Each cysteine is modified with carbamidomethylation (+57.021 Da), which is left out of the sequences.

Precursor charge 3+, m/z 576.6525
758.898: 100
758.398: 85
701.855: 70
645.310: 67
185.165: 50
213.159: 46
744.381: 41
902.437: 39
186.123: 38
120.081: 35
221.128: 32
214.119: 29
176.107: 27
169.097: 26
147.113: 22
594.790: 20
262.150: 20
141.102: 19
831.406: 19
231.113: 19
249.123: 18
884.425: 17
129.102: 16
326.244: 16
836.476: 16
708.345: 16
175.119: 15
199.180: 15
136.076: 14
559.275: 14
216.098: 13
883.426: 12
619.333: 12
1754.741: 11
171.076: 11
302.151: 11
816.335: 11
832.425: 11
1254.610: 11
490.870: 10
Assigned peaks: 175.119 (y1 +R) | 262.150 (y2 +S) | 559.275 (y10++) | 594.790 (y11++ +A) | 645.310 (y12++ +T) | 701.855 (y13++ +I) | 758.398 (y14++ +I) | 213.159 (b2 +LV) | 326.244 (b3 +I) | 216.098 (y4-NH3++) | 185.165 (a2) | 758.898 (y14++ M+1)
Candidate: LVIITAGARQQEGESR
Chance of being right: 90%
Mods: none
Monoisotopic mass: 1726.9326 Da
Mass error: +1.8 ppm
Matched intensity: 48%
Protein match: L-lactate dehydrogenase A chain (Ldha, P06151)
Neutral mass: 1726.936 Da
Residues whose order the peaks leave open: L1-V2, G7-E14

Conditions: Sample source (organism): Mus musculus. Experimental condition: material: retina; genotype: Pde6b rd10 homozygous; health: retinitis pigmentosa model; time: postnatal day 38; setting: dark rearing to postnatal day 28, then cyclic light rearing for 9 days; sex: female. The digestion used trypsin. Instrument: Q Exactive; fragmentation: HCD.